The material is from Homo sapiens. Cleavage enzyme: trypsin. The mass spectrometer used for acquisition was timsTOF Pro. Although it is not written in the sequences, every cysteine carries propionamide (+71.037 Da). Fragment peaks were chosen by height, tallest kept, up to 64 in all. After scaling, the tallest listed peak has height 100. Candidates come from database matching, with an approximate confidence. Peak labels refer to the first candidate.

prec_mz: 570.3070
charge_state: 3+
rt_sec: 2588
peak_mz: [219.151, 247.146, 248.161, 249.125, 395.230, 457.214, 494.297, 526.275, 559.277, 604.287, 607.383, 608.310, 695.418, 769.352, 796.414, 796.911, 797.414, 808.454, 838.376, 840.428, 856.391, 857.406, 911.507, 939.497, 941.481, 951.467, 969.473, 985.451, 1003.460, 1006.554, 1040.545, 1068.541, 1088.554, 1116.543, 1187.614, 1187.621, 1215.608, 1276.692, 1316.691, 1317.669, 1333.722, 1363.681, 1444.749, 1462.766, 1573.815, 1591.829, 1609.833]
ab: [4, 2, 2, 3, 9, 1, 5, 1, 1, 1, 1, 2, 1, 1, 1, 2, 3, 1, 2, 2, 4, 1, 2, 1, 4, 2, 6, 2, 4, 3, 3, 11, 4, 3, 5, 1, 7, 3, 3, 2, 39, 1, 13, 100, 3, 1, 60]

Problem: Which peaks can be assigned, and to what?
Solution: 248.161: y2, 395.230: y3, 494.297: y4, 607.383: y5, 808.454: y7, 1006.554: y9, 1276.692: y11, 1333.722: y12, 1462.766: y13, 1609.833: y14, 247.146: b2, 1215.608: b11, 608.310: b11++, 1316.691: y12-NH3, 1591.829: y14-H2O, 796.414: y14-H2O++, 796.911: y14-NH3++, 219.151: a2, 1187.614: a11, 249.125: int(FT), 457.214: int(EGNR), 797.414: y14-NH3++ M+1

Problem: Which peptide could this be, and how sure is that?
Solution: VFEGNRPTNSIVFTK (0.99)

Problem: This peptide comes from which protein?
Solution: Glucose-6-phosphate isomerase (GPI, P06744), residues 467 to 481.

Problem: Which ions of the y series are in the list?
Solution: y2, y3, y4, y5, y7, y9, y11, y12, y13 and y14.

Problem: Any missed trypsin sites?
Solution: None were missed.